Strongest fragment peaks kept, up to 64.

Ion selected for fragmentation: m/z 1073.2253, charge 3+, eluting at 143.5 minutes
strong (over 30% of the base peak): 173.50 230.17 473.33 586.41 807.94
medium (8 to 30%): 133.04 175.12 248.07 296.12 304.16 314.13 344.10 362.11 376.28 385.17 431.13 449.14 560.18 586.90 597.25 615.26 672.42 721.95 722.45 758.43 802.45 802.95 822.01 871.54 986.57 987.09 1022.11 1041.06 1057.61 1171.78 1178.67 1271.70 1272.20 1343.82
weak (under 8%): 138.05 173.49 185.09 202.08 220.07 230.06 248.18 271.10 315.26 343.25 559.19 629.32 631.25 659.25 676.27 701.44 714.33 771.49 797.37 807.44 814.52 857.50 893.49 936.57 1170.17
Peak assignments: 376.28 y_1 +K(tmt), 473.33 y_2 +P, 586.41 y_3 +I, 701.44 y_4 +D, 814.52 y_5 +L, 1171.78 y_6 +K(tmt), 1343.82 y_8 +GD, 672.42 y_8++, 721.95 y_9++ +V, 771.49 y_10++ +V, 822.01 y_11++ +T, 871.54 y_12++ +V, 1022.11 y_15++ +ATE, 1178.67 y_18++ +PSE, 1271.70 y_20++ +GE, 248.07 b_2 +C(cam)S, 362.11 b_3 +N, 449.14 b_4 +S, 676.27 b_7 +AGV, 1170.17 y_18-NH3++, 230.06 b_2-H2O, 344.10 b_3-H2O, 431.13 b_4-H2O, 559.19 b_6-H2O, 560.18 b_6-NH3, 659.25 b_7-NH3, 133.04 a_1, 220.07 a_2, 185.09 internal-PS, 202.08 internal-SN, 296.12 internal-EPS-H2O, 314.13 internal-EPS, 385.17 internal-PSEA, 615.26 internal-PSEATE, 230.17 intact tag, 722.45 y_9++ iso1, 1272.20 y_20++ iso1
Possible sequences:
1) C(cam)SNSAGVGEPSEATEVTVVGDK(tmt)LDIPK(tmt): almost certain
Molecular formula: C131[13C]8H231N33[15N]2O49S | Intensity explained: 65% | Bonds covered: 17 of 26

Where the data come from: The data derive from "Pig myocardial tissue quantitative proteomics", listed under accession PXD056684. Source organism: Sus scrofa domesticus. The sample: strain: Large White; material: myocardial tissue. Digestion: trypsin. Instrument used: Orbitrap Fusion. Fragmentation used: HCD.